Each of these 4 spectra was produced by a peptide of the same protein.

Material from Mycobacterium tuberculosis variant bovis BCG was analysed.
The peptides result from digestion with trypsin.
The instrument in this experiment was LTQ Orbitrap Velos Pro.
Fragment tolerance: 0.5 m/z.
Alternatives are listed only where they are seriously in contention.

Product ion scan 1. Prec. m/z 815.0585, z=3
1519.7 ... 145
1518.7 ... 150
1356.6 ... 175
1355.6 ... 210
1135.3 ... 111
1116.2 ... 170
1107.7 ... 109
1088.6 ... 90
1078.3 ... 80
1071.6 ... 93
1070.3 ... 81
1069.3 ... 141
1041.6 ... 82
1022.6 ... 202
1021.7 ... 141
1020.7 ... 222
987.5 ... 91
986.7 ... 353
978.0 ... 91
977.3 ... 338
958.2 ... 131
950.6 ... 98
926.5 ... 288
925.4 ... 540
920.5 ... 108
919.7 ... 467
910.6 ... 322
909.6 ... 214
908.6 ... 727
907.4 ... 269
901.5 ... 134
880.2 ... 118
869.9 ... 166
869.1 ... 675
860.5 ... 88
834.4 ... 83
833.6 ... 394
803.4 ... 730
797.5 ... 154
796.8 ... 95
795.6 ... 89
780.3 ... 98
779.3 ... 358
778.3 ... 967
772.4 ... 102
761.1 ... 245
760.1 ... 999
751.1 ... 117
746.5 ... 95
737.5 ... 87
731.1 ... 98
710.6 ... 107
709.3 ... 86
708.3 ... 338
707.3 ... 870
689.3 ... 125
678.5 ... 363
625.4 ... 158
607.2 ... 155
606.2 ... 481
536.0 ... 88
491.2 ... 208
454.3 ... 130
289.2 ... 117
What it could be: {"LVAELVGDKDADEYFATDSDNR": "strong, 90%"}
Interpreted peaks: 289.2 (y2), 491.2 (y4), 606.2 (y5), 707.3 (y6), 778.3 (y7), 925.4 (y8), 1116.2 (y20 2+), 625.4 (b6), 797.5 (b8), 1355.6 (b13), 678.5 (b13 2+), 1518.7 (b14), 833.6 (b15 2+), 869.1 (b16 2+), 919.7 (b17 2+), 977.3 (b18 2+), 1020.7 (b19 2+), 1078.3 (b20 2+), 1135.3 (b21 2+), 689.3 (y6-H2O), 950.6 (y17-H2O 2+), 1071.6 (y19-H2O 2+), 1022.6 (b10-H2O), 760.1 (b14 2+ or y13 2+), 907.4 (y8-H2O or b9-H2O), 607.2 (y5 M+1), 708.3 (y6 M+1), 779.3 (y7 M+1), 926.5 (y8 M+1), 1356.6 (b13 M+1), 1519.7 (b14 M+1)

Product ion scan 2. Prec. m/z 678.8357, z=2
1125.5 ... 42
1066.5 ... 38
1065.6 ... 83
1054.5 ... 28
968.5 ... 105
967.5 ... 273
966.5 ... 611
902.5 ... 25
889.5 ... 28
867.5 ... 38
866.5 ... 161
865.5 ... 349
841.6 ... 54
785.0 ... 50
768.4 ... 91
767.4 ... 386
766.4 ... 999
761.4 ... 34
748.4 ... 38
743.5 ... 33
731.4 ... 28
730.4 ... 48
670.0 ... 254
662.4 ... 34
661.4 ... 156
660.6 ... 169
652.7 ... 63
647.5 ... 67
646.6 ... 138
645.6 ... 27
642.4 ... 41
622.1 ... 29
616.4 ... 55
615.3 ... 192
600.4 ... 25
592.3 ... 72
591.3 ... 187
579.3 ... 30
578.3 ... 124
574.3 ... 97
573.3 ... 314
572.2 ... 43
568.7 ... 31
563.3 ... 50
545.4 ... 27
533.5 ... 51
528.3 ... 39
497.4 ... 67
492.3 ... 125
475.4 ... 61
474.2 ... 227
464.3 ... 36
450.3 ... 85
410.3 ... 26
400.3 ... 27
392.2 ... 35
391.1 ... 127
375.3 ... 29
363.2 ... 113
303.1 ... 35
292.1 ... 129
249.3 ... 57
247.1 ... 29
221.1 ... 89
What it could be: {"YGAVTVSTQM[+15.9949]AGR": "very strong, 99%"}
Interpreted peaks: 303.1 (y3), 450.3 (y4), 578.3 (y5), 766.4 (y7), 865.5 (y8), 966.5 (y9), 1065.6 (y10), 221.1 (b2), 292.1 (b3), 391.1 (b4), 492.3 (b5), 591.3 (b6), 1054.5 (b10), 1125.5 (b11), 748.4 (y7-H2O), 474.2 (b5-H2O), 573.3 (b6-H2O), 761.4 (b8-H2O), 889.5 (b9-H2O), 363.2 (a4), 464.3 (a5), 563.3 (a6), 670.0 (precursor-H2O 2+), 392.2 (b4 M+1), 475.4 (b5-H2O M+1), 574.3 (b6-H2O M+1), 579.3 (y5 M+1), 592.3 (b6 M+1), 767.4 (y7 M+1), 866.5 (y8 M+1), 967.5 (y9 M+1), 1066.5 (y10 M+1)

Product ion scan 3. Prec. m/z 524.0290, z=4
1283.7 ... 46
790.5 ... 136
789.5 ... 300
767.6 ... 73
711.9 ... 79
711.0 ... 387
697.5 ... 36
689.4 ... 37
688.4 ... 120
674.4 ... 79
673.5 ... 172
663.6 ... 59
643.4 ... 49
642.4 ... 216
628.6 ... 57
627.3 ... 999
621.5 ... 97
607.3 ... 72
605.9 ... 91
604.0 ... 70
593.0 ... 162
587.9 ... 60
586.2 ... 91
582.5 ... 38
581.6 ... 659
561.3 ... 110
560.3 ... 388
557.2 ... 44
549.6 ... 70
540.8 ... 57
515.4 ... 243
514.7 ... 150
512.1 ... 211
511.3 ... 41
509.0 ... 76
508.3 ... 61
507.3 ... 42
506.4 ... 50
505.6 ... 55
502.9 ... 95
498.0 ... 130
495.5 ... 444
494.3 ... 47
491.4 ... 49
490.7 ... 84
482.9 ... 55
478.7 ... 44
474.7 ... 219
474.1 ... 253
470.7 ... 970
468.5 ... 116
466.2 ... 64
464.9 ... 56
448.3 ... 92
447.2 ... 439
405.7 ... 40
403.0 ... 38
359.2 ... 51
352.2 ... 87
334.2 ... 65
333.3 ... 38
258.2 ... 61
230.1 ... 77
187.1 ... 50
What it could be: {"DVHYIVRDDAVHLINASR": "very strong, 99%"}
Interpreted peaks: 333.3 (y3), 447.2 (y4), 560.3 (y5), 673.5 (y6), 490.7 (y9 2+), 605.9 (y11 2+), 581.6 (y15 3+), 627.3 (y16 3+), 352.2 (b3), 515.4 (b4), 258.2 (b4 2+), 593.0 (b10 2+), 1283.7 (b11), 642.4 (b11 2+), 711.0 (b12 2+), 767.6 (b13 2+), 512.1 (b13 3+), 334.2 (b3-H2O), 187.1 (a2), 448.3 (y4 M+1), 561.3 (y5 M+1), 674.4 (y6 M+1)

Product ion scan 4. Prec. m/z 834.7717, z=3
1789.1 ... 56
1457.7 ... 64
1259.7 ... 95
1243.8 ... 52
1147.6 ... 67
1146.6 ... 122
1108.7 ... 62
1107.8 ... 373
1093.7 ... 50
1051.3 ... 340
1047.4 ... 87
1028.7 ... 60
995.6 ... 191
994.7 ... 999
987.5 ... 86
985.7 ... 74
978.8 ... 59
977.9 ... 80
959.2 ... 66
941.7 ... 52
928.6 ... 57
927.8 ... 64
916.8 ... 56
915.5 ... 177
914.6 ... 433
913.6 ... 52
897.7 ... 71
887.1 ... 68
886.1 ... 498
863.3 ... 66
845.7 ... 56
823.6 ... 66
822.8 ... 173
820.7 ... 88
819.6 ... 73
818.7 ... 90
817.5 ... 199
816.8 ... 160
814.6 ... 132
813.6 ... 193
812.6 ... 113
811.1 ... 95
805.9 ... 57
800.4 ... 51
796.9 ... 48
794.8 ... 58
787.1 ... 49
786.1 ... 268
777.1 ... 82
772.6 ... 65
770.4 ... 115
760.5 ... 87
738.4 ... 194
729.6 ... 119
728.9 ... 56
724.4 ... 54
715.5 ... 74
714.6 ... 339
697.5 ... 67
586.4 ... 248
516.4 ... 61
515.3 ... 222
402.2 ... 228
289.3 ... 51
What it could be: {"EGIETTETGEVLDTITVQALINR": "very strong, 99%"}
Interpreted peaks: 289.3 (y2), 402.2 (y3), 515.3 (y4), 586.4 (y5), 714.6 (y6), 813.6 (y7), 914.6 (y8), 1243.8 (y11), 760.5 (b7), 1047.4 (b10), 1146.6 (b11), 1259.7 (b12), 738.4 (b14 2+), 794.8 (b15 2+), 845.7 (b16 2+), 1789.1 (b17), 959.2 (b18 2+), 994.7 (b19 2+), 1051.3 (b20 2+), 1107.8 (b21 2+), 697.5 (y6-NH3), 812.6 (y15-H2O 2+), 1028.7 (y19-H2O 2+), 1457.7 (b14-H2O), 729.6 (b14-H2O 2+), 786.1 (b15-H2O 2+), 886.1 (b17-H2O 2+), 985.7 (b19-H2O 2+), 516.4 (y4 M+1), 715.5 (y6 M+1), 915.5 (y8 M+1), 1147.6 (b11 M+1)

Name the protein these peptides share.
Protein translocase subunit SecA 2 (secA2, P9WGP3).

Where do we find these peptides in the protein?
LVAELVGDKDADEYFATDSDNR (278-299), DVHYIVRDDAVHLINASR (346-363), EGIETTETGEVLDTITVQALINR (384-406), YGAVTVSTQMAGR (520-532).

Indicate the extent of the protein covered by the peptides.
Coverage: 76 of 808 residues, 9%.